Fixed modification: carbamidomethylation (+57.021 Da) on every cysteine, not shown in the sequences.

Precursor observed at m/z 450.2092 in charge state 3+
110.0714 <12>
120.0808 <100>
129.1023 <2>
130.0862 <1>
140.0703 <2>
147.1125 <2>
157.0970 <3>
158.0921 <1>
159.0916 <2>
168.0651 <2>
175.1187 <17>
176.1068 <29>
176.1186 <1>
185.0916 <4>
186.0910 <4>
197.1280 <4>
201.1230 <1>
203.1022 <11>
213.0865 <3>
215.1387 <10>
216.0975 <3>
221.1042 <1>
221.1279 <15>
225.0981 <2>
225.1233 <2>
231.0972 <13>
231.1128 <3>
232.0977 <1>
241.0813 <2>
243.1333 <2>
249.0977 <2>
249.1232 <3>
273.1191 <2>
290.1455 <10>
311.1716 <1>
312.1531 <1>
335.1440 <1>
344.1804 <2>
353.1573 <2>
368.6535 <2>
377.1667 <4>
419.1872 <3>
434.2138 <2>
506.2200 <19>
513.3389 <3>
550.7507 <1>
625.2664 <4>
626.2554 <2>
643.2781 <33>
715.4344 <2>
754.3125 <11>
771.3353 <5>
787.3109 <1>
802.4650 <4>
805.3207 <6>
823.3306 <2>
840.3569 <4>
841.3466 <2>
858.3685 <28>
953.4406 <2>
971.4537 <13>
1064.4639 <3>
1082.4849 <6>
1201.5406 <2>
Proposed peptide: FTELSQHSEDR (firm)
PTMs: none; Molecular formula: C56H85N17O22; Calculated mass: 1347.6055 Da
Explained peaks:
Imm-F 120.0808
y_5 643.2781
y_7 858.3685
y_4 506.2200
y_1 175.1187
a_2 221.1279
internal-TE 231.0972
y_8 971.4537
Imm-H 110.0714
internal-TE-CO 203.1022
y_6-NH3 754.3125
y_2 290.1455
internal-EL-CO 215.1387
y_9-H2O 1082.4849
y_6 771.3353
y_5-H2O 625.2664
y_7-H2O 840.3569
y_6-H2O(2+) 377.1667
b_2 249.1232
y_3 419.1872
internal-SQ 216.0975
internal-TE-H2O 213.0865
b_2-H2O 231.1128
y_8-H2O 953.4406
y_10 1201.5406
internal-EL-H2O 225.1233
internal-EL 243.1333
internal-SQH 353.1573
internal-HS 225.0981
y_7-NH3 841.3466
y_2-NH3 273.1191
internal-TEL 344.1804
y_5-NH3 626.2554
y_1-NH3 158.0921
internal-LS 201.1230
internal-TE M+1 232.0977
internal-SQH-H2O 335.1440
y_9(2+) 550.7507

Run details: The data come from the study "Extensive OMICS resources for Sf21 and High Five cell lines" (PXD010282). Species listed for the study: Spodoptera frugiperda and Trichoplusia ni. Digestion: trypsin. Note that fragments of known charge are reported as if singly charged.